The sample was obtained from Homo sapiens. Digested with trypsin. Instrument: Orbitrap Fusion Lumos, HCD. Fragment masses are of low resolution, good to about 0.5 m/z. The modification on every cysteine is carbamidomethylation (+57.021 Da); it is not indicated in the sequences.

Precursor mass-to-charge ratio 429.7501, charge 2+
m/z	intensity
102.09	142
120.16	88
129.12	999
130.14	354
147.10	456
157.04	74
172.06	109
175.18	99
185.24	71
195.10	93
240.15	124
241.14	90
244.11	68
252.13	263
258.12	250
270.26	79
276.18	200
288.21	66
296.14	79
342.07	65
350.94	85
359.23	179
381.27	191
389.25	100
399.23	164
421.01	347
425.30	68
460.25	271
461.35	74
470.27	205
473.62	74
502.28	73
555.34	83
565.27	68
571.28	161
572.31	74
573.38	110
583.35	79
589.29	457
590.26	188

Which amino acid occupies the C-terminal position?
The residue is lysine (K).

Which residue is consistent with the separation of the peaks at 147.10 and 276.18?
A residue mass of 129.04, that of glutamate (E), matches the observed gap of 129.08.

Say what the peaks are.
- y1-H2O, 129.12
- y1, 147.10
- b2-H2O, 252.13
- y2-H2O, 258.12
- b2, 270.26
- y2, 276.18
- y6^2, 359.23
- b3-H2O, 381.27
- y3, 389.25
- b3, 399.23
- p-H2O^2, 421.01
- y4, 460.25
- y4+i, 461.35
- b4, 470.27
- a5, 555.34
- b5-H2O, 565.27
- y5-H2O, 571.28
- b5, 583.35
- y5, 589.29
- y5+i, 590.26

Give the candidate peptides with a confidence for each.
(+27.99)-LKEALEK
Posterior probability: 90%

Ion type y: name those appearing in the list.
y1, y2, y3, y4, y5 and y6.

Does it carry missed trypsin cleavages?
Yes, 1; the enzyme did not cut after K2.

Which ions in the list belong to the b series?
b2, b3, b4 and b5.